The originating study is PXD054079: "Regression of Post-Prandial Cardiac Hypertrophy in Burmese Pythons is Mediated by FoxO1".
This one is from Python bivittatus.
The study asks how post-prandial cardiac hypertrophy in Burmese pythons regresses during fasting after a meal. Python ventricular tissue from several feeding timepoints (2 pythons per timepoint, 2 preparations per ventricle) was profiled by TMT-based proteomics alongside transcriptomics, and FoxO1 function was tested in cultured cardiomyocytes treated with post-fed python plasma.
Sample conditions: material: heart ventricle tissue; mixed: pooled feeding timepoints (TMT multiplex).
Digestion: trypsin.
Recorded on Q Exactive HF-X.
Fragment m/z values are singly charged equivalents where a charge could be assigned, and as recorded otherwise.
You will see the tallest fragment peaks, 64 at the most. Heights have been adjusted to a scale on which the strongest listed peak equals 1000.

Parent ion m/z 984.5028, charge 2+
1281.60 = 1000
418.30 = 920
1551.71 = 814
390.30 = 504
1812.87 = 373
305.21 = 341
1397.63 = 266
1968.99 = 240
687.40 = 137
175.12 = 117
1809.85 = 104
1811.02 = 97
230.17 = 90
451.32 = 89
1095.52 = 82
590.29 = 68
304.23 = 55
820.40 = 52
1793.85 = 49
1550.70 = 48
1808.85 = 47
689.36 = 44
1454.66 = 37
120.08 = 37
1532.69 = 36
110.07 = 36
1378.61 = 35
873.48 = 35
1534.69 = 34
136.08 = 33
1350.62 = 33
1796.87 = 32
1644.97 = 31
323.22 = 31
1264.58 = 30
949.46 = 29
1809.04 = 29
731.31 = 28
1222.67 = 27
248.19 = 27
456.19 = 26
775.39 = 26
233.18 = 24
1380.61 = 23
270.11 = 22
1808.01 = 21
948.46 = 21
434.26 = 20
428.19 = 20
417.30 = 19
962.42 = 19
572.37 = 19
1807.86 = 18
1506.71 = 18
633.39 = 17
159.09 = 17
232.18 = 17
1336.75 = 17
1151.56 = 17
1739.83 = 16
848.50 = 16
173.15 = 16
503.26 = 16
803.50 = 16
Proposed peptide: (+304.21)-IPGN(+0.98)WFQMVSAQER - confident
Modified residues: a TMTpro tag on the N-terminus and deamidation on N4 | Formula: C82[13C]7H135N21[15N]2O25S | Explained intensity: 55% | Backbone bonds with an ion: 10 of 13 | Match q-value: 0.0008 | Protein match: Filamin-C (FLNC, A0A9F5IMK9) | Position in protein: 2163-2176 | Precursor neutral mass: 1966.991 Da
Assignments: y_1 175.12 | y_4 503.26 | y_5 590.29 | y_6 689.36 | y_7 820.40 | y_8 948.46 | y_9 1095.52 | y_10 1281.60 | y_13 1550.70 | b_1 418.30 | b_3 572.37 | b_4 687.40 | b_5 873.48 | y_10-NH3 1264.58 | y_11-H2O 1378.61 | y_13-H2O 1532.69 | a_1 390.30 | int. PGN(+0.98) 270.11 | int. PGN(+0.98)W 456.19 | int. PGN(+0.98)WFQ 731.31 | Imm-F 120.08 | Imm-W 159.09 | intact tag 305.21